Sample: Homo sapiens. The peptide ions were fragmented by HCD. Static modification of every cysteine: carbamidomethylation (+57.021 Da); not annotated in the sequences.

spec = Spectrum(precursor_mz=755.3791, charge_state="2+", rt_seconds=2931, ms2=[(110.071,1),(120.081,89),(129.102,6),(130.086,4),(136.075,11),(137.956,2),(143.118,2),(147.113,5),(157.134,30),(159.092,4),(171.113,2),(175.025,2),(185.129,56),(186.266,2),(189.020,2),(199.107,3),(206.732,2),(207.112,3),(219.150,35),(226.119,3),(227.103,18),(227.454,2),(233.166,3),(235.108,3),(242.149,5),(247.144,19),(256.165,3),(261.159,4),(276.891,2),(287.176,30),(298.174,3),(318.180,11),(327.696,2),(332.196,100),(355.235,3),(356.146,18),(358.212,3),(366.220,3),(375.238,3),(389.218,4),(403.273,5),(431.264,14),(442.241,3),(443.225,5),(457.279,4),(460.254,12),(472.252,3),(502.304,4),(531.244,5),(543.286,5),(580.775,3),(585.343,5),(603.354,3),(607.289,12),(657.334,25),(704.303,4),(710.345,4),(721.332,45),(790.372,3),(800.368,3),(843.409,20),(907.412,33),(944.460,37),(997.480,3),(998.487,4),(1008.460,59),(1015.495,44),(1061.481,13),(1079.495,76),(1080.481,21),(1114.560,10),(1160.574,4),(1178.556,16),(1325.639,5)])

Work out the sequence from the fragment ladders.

The precursor ion at m/z 755.3791 carries charge 2+, so its neutral mass is 1508.744 Da.

y series read C-terminus first; origin at water plus a proton (19.018):
y1 147.113: +128.095 = K
y ion 460.254: +313.141 = a stretch of undetermined residues
y ion 607.289: +147.035 = M(+15.99)
y ion 721.332: +114.043 = N
y ion 907.412: +186.080 = W
y ion 1008.460: +101.048 = T
y ion 1079.495: +71.035 = A
y ion 1325.639: +246.144 = tentatively F + V, order unknown
Beyond the last y ion, up to the whole peptide (MH+): 184.11 = tentatively A + L/I, order unknown

b ladder from the N-terminus, baseline proton = 1.007:
b2 185.129: +184.122 = tentatively A + L/I, order unknown
b3 332.196: +147.067 = F
b4 431.264: +99.068 = V
b5 502.304: +71.040 = A
b6 603.354: +101.050 = T
b ion 1178.556: +575.202 = a stretch of undetermined residues
Last b -> MH+ - H2O (whole peptide): 313.18 = a stretch of undetermined residues

The complement of y 460.254 lies 128.05 from b 1178.556: Q
The complement of y 147.113 lies 185.09 from b 1178.556: tentatively A + N, or G + Q, order unknown

Result: [184.122]FVATWNM(ox)Q[185.09]K, incomplete where a mass is shown.

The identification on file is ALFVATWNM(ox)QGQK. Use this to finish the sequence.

184.122: AL, 184.121 by calculation
185.09: GQ, 185.080 by calculation
Total: 1508.745 Da calculated, 1508.744 Da from the precursor.

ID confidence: very strong, 99%
Peak annotations: imm F (120.081), y1-H2O (129.102), y1-NH3 (130.086), internal VA-CO (143.118), y1 (147.113), a2 (157.134), imm W (159.092), internal VA (171.113), b2 (185.129), internal FV-CO (219.150), internal LF-CO (233.166), internal FV (247.144), internal LF (261.159), internal FVA (318.180), b3 (332.196), a4 (403.273), b4 (431.264), y4-H2O (442.241), y4-NH3 (443.225), y4 (460.254), b5 (502.304), y9-H2O^2 (531.244), y5-CH4SO (543.286), y10-H2O^2 (580.775), b6-H2O (585.343), b6 (603.354), y5 (607.289), y6-CH4SO (657.334), y6-NH3 (704.303), y6 (721.332), y7-CH4SO (843.409), y7 (907.412), y8-CH4SO (944.460), y8 (1008.460), y9-CH4SO (1015.495), y9-H2O (1061.481), y9 (1079.495), y10-CH4SO (1114.560), b10-H2O (1160.574), b10 (1178.556), y11 (1325.639)